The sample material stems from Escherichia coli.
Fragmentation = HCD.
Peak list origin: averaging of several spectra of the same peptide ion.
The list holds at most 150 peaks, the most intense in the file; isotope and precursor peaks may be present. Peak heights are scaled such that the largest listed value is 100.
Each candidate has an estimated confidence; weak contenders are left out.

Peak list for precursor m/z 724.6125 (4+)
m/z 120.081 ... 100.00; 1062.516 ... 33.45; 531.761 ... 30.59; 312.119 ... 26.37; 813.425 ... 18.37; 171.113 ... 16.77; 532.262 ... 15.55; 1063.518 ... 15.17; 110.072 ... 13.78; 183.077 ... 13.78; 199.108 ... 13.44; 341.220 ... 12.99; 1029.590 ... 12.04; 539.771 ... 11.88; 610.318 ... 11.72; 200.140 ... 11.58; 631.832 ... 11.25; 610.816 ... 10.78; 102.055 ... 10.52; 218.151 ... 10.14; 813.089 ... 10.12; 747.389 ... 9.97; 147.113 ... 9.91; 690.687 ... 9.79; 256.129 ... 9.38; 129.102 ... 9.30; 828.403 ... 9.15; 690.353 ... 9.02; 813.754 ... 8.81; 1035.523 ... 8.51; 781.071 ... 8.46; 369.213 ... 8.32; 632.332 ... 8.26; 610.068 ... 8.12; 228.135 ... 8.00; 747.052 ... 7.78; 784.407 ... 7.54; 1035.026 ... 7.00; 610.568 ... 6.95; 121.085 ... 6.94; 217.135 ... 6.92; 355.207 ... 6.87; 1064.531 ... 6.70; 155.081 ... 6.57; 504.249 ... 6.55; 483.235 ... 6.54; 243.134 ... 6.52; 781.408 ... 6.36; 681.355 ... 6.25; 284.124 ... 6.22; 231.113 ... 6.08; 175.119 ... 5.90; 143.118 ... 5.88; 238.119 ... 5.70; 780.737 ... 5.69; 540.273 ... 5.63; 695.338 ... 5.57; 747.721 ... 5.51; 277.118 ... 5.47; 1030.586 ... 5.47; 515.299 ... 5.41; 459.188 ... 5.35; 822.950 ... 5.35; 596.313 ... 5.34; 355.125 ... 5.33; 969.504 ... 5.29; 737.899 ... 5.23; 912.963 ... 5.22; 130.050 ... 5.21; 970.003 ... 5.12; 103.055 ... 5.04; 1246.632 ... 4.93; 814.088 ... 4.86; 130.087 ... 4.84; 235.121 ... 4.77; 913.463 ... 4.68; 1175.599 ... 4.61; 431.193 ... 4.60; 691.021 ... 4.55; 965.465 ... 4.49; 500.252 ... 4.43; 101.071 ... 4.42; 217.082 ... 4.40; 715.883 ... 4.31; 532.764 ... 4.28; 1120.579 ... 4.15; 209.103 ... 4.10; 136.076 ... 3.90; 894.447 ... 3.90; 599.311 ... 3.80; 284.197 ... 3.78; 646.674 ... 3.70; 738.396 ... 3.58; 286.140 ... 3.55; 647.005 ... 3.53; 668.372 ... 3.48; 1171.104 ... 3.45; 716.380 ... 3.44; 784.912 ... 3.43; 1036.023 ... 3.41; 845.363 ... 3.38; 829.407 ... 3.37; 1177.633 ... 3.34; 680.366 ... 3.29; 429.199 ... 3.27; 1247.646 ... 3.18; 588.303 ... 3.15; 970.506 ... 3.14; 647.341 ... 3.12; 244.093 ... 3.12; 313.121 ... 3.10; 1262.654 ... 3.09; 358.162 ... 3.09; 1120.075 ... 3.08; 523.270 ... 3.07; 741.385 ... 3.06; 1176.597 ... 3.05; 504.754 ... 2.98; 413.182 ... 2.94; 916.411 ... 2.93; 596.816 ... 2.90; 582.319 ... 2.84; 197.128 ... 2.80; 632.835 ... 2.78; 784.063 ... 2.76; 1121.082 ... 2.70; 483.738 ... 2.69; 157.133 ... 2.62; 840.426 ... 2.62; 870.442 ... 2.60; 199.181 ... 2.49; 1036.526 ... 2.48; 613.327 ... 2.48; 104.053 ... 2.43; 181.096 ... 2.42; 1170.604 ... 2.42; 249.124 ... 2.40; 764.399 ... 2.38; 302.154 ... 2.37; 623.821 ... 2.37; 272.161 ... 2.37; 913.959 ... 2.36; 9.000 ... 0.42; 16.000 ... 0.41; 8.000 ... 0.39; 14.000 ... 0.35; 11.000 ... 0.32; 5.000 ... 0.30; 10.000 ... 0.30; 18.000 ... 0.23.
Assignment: E[Glu->pyro-Glu]AEFPTGIMLEQHAIAIPHC[Carbamidomethyl]EAIHAK
Certainty: near certain, 99%
Also possible: -
PTMs: cyclisation to pyroglutamate on E1 and carbamidomethylation on C20
Formula: C129H199N35O37S2
Theoretical neutral mass: 2894.4208 Da
From protein: PTS system galactitol-specific EIIA component (gatA, P69828)
Annotation: imm. F at 120.081; y9 at 1062.516; y9++ at 531.761; b3 at 312.119; y22+++ isotope at 813.425; int. GI at 171.113; y9++ isotope at 532.262; y9 isotope at 1063.518; imm. H at 110.072; b2 at 183.077; int. PT at 199.108; y2-H2O at 200.140; imm. E at 102.055; y2 at 218.151; y22+++ at 813.089; y20+++ isotope at 747.389; y1 at 147.113; y18+++ isotope at 690.687; int. PTG at 256.129; y1-H2O at 129.102; y7 at 828.403; y18+++ at 690.353; y22+++ 2nd isotope at 813.754; y18++ isotope at 1035.523; y21+++ isotope at 781.071; int. PTGI at 369.213; y20+++ at 747.052; y14++ at 784.407; y18++ at 1035.026; imm. F isotope at 121.085; y3 at 355.207; y9 2nd isotope at 1064.531; a2 at 155.081; y8++ at 483.235; int. LE at 243.134; y21+++ 2nd isotope at 781.408; a3 at 284.124; int. GI-CO at 143.118; int. PTG-H2O at 238.119; y21+++ at 780.737; y20+++ 2nd isotope at 747.721; int. EF at 277.118; b4 at 459.188; y17++ at 969.504; y16++ at 912.963; y17++ isotope at 970.003; y11 at 1246.632; y22+++ 3rd isotope at 814.088; y1-NH3 at 130.087; int. PH at 235.121; y16++ isotope at 913.463; y10 at 1175.599; a4 at 431.193; y18+++ 2nd isotope at 691.021; y8 at 965.465; int. PTGIM at 500.252; imm. Q at 101.071; y13++ at 715.883; y9++ 2nd isotope at 532.764; y20++ isotope at 1120.579; int. HA at 209.103; y17+++ at 646.674; y17+++ isotope at 647.005; y6 at 668.372; y21++ isotope at 1171.104; y13++ isotope at 716.380; y14++ isotope at 784.912; y18++ 2nd isotope at 1036.023; y7 isotope at 829.407; y12++ at 680.366; y11 isotope at 1247.646; y10++ at 588.303; y17++ 2nd isotope at 970.506; y17+++ 2nd isotope at 647.341; b3 isotope at 313.121; y20++ at 1120.075; y10 isotope at 1176.597; y20++ 2nd isotope at 1121.082; y8++ isotope at 483.738; y18++ 3rd isotope at 1036.526; imm. M at 104.053; int. PT-H2O at 181.096; y21++ at 1170.604; int. EF-CO at 249.124; int. GIM at 302.154; y11++ at 623.821; int. TGI at 272.161; y16++ 2nd isotope at 913.959